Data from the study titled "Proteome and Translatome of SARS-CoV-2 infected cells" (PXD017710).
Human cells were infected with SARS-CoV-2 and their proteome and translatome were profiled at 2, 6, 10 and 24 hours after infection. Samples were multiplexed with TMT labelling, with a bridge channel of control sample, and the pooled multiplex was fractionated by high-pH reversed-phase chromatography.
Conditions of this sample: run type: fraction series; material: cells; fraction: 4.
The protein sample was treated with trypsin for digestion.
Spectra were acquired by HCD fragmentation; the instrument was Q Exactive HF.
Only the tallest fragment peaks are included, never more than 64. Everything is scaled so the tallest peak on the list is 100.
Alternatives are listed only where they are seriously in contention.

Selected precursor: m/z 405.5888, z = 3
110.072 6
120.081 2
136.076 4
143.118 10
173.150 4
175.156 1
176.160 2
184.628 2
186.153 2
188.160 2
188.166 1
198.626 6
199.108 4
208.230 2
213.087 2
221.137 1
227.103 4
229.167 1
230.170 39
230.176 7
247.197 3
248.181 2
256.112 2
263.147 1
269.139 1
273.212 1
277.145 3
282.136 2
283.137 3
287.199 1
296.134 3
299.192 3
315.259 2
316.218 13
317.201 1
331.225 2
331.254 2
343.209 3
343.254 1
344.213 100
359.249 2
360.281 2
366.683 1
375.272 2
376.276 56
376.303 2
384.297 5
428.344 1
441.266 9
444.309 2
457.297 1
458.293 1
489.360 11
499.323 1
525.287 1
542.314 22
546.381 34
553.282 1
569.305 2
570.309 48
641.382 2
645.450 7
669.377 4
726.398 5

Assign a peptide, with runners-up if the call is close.
[+229.1629]-NPEVGLK[+229.1629] (99%)

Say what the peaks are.
m/z 199.11: int(PE-CO)
m/z 227.10: int(PE)
m/z 230.17: cleaved tag
m/z 316.22: a1
m/z 344.21: b1
m/z 359.25: y1-NH3
m/z 376.28: y1
m/z 441.27: b2
m/z 489.36: y2
m/z 542.31: a3
m/z 546.38: y3
m/z 553.28: b3-NH3
m/z 570.31: b3
m/z 641.38: a4
m/z 645.45: y4
m/z 669.38: b4
m/z 726.40: b5

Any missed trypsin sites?
No missed sites.

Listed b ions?
b1, b2, b3, b4 and b5.

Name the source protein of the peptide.
Bifunctional glutamate/proline--tRNA ligase (EPRS1, P07814), residues 536 to 542.